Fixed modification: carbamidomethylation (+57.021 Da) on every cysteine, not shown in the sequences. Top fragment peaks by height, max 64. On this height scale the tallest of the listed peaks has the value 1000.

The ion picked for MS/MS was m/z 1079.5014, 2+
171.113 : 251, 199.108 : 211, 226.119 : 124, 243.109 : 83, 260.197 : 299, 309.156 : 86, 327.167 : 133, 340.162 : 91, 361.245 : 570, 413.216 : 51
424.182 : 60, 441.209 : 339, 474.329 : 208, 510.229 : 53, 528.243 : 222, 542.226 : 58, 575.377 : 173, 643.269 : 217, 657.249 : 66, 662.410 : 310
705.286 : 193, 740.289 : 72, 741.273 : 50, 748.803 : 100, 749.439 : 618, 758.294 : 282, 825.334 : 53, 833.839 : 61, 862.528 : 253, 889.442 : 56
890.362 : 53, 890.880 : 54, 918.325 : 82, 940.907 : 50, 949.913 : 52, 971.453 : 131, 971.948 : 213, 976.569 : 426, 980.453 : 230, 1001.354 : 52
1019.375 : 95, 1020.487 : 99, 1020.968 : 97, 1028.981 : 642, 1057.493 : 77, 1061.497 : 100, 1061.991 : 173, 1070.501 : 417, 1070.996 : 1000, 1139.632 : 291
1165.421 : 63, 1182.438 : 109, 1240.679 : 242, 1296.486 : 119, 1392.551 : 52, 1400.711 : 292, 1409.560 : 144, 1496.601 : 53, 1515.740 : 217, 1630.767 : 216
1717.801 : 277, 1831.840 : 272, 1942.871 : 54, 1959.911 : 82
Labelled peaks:
y2 +LK	260.20
y3 +T	361.25
y4 +L	474.33
y5 +T	575.38
y6 +S	662.41
y7 +S	749.44
y8 +L	862.53
y9 +N	976.57
y10 +Y	1139.63
y11 +T	1240.68
y12 +C	1400.71
y13 +D	1515.74
y14 +D	1630.77
y15 +S	1717.80
y16 +N	1831.84
y17 +Q	1959.91
y17^2+	980.45
y18^2+ +P	1028.98
b2 +TP	199.11
b3 +Q	327.17
b4 +N	441.21
b5 +S	528.24
b6 +D	643.27
b7 +D	758.29
b8 +C	918.33
b9 +T	1019.38
b10 +Y	1182.44
b11 +N	1296.49
b12 +L	1409.56
b13 +S	1496.60
y17-NH3	1942.87
y17-H2O^2+	971.45
y17-NH3^2+	971.95
b3-H2O	309.16
b4-NH3	424.18
b5-H2O	510.23
b7-H2O	740.29
b7-NH3	741.27
b10-NH3	1165.42
b12-NH3	1392.55
a2	171.11
a4	413.22
p-H2O^2+	1070.50
p-NH3^2+	1071.00
PQ internal	226.12
QN internal	243.11
PQN internal	340.16
PQNSDD internal	657.25
Candidate: TPQNSDDCTYNLSSTLTLK, firm
Theoretical neutral mass: 2156.9896 Da; Mass error: -0.6 ppm; Explained intensity: 89%; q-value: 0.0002; Precursor neutral mass: 2156.988 Da

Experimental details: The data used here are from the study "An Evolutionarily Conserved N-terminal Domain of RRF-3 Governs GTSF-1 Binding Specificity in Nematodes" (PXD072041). The study's record names Caenorhabditis briggsae and Pristionchus pacificus. Sample conditions: material: whole animals (gravid adults); genotype: wild type; treatment: IgG control (rabbit IgG); time: adult; extract: immunoprecipitation. Protease: trypsin. Note that the data were acquired on Q Exactive Plus with HCD fragmentation.